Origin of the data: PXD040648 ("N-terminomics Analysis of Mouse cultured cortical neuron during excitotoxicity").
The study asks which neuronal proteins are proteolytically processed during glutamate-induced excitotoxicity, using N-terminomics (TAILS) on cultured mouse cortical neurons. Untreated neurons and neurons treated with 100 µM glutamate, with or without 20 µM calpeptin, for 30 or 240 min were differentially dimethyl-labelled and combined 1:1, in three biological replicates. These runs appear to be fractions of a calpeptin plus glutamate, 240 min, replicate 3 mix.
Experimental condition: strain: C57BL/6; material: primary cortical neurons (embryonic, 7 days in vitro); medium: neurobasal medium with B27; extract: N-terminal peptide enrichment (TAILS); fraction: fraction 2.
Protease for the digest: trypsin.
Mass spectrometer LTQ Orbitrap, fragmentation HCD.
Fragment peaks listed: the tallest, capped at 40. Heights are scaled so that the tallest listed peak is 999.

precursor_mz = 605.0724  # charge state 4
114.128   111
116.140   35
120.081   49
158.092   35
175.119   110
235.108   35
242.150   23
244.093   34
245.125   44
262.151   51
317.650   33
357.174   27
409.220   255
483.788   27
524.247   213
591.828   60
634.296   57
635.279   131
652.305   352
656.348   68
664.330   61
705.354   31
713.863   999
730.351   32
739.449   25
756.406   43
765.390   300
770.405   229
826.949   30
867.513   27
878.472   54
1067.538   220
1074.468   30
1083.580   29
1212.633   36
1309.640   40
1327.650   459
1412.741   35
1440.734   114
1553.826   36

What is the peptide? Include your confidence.
[Dimethyl]-APK[Dimethyl]GGSK[Dimethyl]QQSEEDLLLQDFSR
Confidence: 90%
Lower-ranked matches: none

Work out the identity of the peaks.
120.081 (Imm-F), 158.092 (y1-NH3), 175.119 (y1), 235.108 (int(FS)), 242.150 (int(LQ)), 244.093 (int(QD)), 245.125 (y2-NH3), 262.151 (y2), 317.650 (y5-H2O²⁺), 409.220 (y3), 483.788 (b9²⁺), 524.247 (y4), 591.828 (b11²⁺), 634.296 (y5-H2O), 635.279 (y5-NH3), 652.305 (y5), 656.348 (b12²⁺), 705.354 (b13-NH3²⁺), 713.863 (b13²⁺), 765.390 (y6), 770.405 (b14²⁺), 826.949 (b15²⁺), 878.472 (y7)

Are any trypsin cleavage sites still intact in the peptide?
None present.

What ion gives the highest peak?
It is b13²⁺ at m/z 713.863: the first 13 residues (APKGGSKQQSEED), charge 2+.